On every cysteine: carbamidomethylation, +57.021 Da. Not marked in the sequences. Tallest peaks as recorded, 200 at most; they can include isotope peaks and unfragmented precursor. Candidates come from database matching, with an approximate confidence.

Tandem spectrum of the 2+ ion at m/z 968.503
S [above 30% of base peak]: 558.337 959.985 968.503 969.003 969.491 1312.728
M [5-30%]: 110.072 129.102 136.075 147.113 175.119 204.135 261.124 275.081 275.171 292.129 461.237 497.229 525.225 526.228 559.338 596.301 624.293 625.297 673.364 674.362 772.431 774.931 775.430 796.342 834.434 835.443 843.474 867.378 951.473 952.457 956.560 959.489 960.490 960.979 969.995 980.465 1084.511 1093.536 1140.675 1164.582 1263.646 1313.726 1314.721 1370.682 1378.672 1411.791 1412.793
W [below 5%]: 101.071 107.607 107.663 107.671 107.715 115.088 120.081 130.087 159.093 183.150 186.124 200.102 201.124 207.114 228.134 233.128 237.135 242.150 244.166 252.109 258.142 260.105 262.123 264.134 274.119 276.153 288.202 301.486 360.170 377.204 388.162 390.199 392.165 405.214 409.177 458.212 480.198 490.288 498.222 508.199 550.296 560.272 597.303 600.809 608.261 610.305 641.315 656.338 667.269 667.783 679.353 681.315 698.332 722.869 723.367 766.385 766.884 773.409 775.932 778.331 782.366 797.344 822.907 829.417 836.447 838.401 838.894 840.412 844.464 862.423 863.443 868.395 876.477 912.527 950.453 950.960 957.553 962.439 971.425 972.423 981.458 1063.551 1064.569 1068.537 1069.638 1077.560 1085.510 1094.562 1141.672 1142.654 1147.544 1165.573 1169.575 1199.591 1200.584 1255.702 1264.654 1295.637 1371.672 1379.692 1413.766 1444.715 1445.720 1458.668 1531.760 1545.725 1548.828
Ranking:
* CGGLHVGDAILAVN(deam)GVNLR - secure
Modified residues: deamidation on N14
Molecular formula: C82H138N26O26S
Theoretical neutral mass: 1934.9996 Da
Intensity explained: 54%
Bonds covered: 14 of 18
Precursor neutral mass: 1934.991 Da
Ion assignments: 110.072 = imm. H, 175.119 = y1+, 228.134 = internal NL, 237.135 = internal HV, 275.081 = b3+, 288.202 = y2+, 360.170 = a4+, 388.162 = b4+, 497.229 = a5+, 525.225 = b5+, 526.228 = b5+ isotope, 558.337 = y5+, 559.338 = y5+ isotope, 596.301 = a6+, 597.303 = a6+ isotope, 624.293 = b6+, 625.297 = b6+ isotope, 656.338 = y6-NH3+, 673.364 = y6+, 674.362 = y6+ isotope, 681.315 = b7+, 772.431 = y7+, 774.931 = y15++, 775.430 = y15++ isotope, 775.932 = y15++ 2nd isotope, 778.331 = b8-H2O+, 796.342 = b8+, 797.344 = b8+ isotope, 843.474 = y8+, 867.378 = b9+, 956.560 = y9+, 968.503 = parent++, 969.003 = parent++ isotope, 980.465 = b10+, 1069.638 = y10+, 1140.675 = y11+, 1141.672 = y11+ isotope, 1164.582 = b12+, 1255.702 = y12+, 1263.646 = b13+, 1264.654 = b13+ isotope, 1312.728 = y13+, 1313.726 = y13+ isotope, 1314.721 = y13+ 2nd isotope, 1378.672 = b14+, 1411.791 = y14+, 1412.793 = y14+ isotope

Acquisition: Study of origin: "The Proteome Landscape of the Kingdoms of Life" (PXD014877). Experimental condition: organism: Gallus gallus; fraction: high-pH fraction 7. Protein cleavage by trypsin. Fragmentation: HCD; instrument: Q Exactive.